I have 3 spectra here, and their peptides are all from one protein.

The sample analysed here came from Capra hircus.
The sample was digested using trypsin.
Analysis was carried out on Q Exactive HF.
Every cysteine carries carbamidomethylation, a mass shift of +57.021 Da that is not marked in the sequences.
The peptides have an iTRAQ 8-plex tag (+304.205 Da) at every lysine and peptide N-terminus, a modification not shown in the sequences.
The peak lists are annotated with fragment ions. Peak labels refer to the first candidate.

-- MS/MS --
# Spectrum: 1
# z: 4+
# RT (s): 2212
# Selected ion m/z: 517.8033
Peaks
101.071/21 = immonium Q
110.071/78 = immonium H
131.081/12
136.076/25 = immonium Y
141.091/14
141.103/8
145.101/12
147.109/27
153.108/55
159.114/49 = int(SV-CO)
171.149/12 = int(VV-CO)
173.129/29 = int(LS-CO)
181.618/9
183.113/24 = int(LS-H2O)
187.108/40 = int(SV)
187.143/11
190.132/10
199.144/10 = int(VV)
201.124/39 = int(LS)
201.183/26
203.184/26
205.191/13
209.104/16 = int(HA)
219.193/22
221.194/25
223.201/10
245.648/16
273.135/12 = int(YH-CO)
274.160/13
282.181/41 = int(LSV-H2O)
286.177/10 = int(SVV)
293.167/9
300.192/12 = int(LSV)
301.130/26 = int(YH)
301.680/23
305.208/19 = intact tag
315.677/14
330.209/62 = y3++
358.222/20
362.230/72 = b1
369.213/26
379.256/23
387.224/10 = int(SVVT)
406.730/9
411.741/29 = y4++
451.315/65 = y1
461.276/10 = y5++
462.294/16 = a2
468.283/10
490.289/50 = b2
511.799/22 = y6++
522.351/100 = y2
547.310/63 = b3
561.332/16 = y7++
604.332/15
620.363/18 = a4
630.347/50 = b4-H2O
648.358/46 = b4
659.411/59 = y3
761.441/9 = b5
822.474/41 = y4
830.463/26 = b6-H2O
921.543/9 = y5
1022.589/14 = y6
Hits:
1. GQGTLSVVTVYHAK (near certain, 99%)

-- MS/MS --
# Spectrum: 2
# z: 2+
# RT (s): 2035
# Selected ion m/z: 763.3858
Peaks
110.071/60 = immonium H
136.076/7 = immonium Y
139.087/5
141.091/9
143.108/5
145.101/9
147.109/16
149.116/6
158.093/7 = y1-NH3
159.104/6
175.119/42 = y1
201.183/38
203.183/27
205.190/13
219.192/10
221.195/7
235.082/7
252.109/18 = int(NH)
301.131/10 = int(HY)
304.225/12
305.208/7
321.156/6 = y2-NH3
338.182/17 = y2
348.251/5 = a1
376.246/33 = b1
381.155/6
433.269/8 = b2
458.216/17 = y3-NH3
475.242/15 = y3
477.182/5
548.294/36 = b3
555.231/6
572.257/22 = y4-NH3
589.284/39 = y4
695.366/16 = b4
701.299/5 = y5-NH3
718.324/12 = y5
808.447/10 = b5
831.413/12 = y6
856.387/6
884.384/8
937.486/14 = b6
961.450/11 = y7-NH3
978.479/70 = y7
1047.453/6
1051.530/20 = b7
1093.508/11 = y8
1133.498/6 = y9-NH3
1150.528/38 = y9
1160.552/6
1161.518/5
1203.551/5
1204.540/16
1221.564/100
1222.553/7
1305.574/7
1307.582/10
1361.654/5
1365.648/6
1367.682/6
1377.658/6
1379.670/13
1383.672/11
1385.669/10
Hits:
1. AGDFLENHYR (near certain, 99%)

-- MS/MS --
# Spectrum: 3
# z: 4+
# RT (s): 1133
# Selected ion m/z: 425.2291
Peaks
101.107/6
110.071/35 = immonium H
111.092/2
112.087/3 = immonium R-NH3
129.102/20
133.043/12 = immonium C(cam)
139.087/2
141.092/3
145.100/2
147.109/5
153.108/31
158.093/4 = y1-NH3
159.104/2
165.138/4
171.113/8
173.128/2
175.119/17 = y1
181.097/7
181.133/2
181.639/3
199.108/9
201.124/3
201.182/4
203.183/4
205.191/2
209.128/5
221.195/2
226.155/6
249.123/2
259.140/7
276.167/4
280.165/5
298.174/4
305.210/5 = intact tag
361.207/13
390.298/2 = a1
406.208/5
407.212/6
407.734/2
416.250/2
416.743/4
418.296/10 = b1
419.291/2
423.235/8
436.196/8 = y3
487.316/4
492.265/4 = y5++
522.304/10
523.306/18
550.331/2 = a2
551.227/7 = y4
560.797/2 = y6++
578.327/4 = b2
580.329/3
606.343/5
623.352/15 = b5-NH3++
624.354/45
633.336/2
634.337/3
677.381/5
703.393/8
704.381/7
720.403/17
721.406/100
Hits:
1. LCHKDTCR (near certain, 98%)

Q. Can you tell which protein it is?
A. Complement C3 (C3, Q2UVX4, Bos taurus).